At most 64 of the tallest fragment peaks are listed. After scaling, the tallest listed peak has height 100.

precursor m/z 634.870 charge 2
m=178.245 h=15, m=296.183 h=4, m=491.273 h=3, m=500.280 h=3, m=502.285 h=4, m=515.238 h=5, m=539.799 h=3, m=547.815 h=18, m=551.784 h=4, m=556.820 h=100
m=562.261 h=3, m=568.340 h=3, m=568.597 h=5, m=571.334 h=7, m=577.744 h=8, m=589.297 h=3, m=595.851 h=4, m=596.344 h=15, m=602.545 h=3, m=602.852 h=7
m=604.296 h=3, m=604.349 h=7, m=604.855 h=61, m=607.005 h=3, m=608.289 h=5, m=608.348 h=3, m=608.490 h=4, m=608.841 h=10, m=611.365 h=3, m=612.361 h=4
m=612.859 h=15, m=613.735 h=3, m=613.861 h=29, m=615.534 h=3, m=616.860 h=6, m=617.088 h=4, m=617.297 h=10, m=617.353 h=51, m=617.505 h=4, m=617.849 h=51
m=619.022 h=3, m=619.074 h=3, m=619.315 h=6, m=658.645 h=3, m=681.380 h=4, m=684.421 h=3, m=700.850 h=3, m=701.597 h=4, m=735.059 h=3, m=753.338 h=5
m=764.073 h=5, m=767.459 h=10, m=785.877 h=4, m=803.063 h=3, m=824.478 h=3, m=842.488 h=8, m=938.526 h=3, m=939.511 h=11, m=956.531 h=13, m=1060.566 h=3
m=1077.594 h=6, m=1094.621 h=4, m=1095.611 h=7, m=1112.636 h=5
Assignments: 571.334 y_4+; 684.421 y_5+ +L; 842.488 y_7+ +GT; 956.531 y_8+ +N; 1112.636 y_9+ +R; 556.820 y_9++; 491.273 b_8++; 1094.621 b_9+ +L; 547.815 b_9++; 767.459 y_6-H2O+; 824.478 y_7-H2O+; 938.526 y_8-H2O+; 939.511 y_8-NH3+; 1095.611 y_9-NH3+; 296.183 b_2-NH3+; 681.380 b_6-NH3+; 1077.594 b_9-NH3+
Plausible peptides:
* RRNGTLPWLR - 99%
Mods: none
Molecular formula: C56H93N21O13
Bonds covered: 7 of 9
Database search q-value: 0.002
Source protein: S-adenosylmethionine synthase isoform type-2 (MAT2A, P31153)
Position in protein: 168-177
Organism: Homo sapiens

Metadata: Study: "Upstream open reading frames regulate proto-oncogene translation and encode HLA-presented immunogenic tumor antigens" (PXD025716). Material from Homo sapiens was analysed. Experimental condition: material: CD34-enriched hematopoietic progenitor cells from mobilized blood; clinical group: benign (no hematological malignancy); extract: HLA class I peptides (W6/32 immunoaffinity); method: nano-LC-MS/MS, Orbitrap Fusion Lumos, CID, positive. Enzyme: none (no digestion step). Fragmentation mode: CID.